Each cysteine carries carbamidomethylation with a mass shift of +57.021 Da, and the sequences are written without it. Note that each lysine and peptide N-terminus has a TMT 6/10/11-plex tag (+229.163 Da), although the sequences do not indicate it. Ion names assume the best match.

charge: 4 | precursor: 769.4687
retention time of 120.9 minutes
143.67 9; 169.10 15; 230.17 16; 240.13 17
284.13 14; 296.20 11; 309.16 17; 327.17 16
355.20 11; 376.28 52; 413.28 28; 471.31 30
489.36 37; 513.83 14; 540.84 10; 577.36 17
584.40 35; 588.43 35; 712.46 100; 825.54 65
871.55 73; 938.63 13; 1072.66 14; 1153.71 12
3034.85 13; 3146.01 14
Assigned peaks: int. PA at 169.10; tag ion at 230.17; int. PAA at 240.13; int. PAD at 284.13; int. PAAS at 327.17; y1 at 376.28; b3 at 471.31; y2 at 489.36; b4 at 584.40; y3 at 588.43; b5 at 712.46; b6 at 825.54; y6 at 871.55; b7 at 938.63; b10 at 1153.71
Peptide: LGALQLLSAGAIAGVPAASLVTPADVIK [0.90]
Elemental formula: C135[13C]8H246N32[15N]2O39
Monoisotopic mass: 3073.8521 Da
Bonds covered: 10 of 27
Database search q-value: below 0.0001
Protein match: Calcium-binding mitochondrial carrier protein Aralar1 (slc25a12, Q6PFM3)
Position in protein: 518-545
Organism: Danio rerio
Residues the ladder does not order: L1-A3, S8-G10, A11-T22, P23-D25

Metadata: This sample is of Danio rerio origin. Conditions of this sample: material: testis; time: 21 days exposure. Enzymatic digestion was performed using trypsin. The mass spectrometer was Q Exactive.